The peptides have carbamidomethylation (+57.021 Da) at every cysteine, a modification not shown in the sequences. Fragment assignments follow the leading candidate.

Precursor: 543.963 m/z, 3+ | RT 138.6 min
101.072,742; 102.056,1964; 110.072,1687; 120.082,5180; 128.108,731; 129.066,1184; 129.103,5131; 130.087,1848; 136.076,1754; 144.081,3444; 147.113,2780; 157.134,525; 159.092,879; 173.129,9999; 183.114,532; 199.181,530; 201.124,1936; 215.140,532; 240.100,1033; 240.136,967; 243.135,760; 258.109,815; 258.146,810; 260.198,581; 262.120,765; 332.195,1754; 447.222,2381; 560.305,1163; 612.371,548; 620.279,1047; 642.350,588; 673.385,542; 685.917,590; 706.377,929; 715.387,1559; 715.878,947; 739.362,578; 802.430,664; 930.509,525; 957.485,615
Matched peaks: 101.072 -> imm. Q, 102.056 -> imm. E, 129.103 -> y1-H2O, 130.087 -> y1-NH3, 147.113 -> y1, 173.129 -> a2, 183.114 -> b2-H2O, 201.124 -> b2, 215.140 -> internal-IE-CO, 240.100 -> internal-EQ-H2O, 243.135 -> internal-IE, 258.109 -> internal-EQ, 258.146 -> y2-NH3, 332.195 -> y3, 447.222 -> y4, 560.305 -> y5, 642.350 -> y11-NH3²⁺, 673.385 -> y6, 706.377 -> y12-H2O²⁺, 715.387 -> y12²⁺, 802.430 -> y7, 957.485 -> b8
Ranking:
* SIEQLEKELLN[+0.9840]GQK	very strong, 99%
Modifications: deamidation on N11; Bond coverage: 7 of 13; Species: Homo sapiens; Order taken from the database: S1-I2, E3-K7, G12-Q13

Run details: The sample analysed here came from Homo sapiens. Conditions of this sample: method: Q Exactive, LC-MS/MS. The digest was prepared with trypsin. MS/MS fragmentation: HCD.